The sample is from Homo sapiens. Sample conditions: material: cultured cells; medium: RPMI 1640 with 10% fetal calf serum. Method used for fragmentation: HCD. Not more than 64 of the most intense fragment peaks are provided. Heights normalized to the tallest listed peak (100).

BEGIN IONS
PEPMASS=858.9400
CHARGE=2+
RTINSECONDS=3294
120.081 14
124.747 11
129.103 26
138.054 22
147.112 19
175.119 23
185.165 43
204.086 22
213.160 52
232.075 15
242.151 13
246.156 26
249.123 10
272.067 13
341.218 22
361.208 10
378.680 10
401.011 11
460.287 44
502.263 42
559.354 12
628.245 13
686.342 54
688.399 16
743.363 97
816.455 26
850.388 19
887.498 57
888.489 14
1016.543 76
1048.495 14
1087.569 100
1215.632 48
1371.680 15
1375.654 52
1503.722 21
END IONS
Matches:
1. VIQC[Carbamidomethyl]QAEAQEVTIAR selected as M+1 (probable, 90%)
Share of listed intensity explained: 67%
Backbone bonds with an ion: 12 of 14
Source protein: BRO1 domain-containing protein BROX (BROX, Q5VW32)
Position in protein: 184-198
Measured neutral mass: 1715.865 Da (M+1 peak)
Stretches of unproven order: V1-I2, T12-I13
Fragment matches:
ion	m/z
y1	175.119
a2	185.165
b2	213.160
IQ internal	242.151
y2	246.156
b3	341.218
y4	460.287
y5	559.354
y6	688.399
y13-H2O 2+	743.363
y7	816.455
y8	887.498
y9	1016.543
y10	1087.569
y11	1215.632
y12	1375.654
y13	1503.722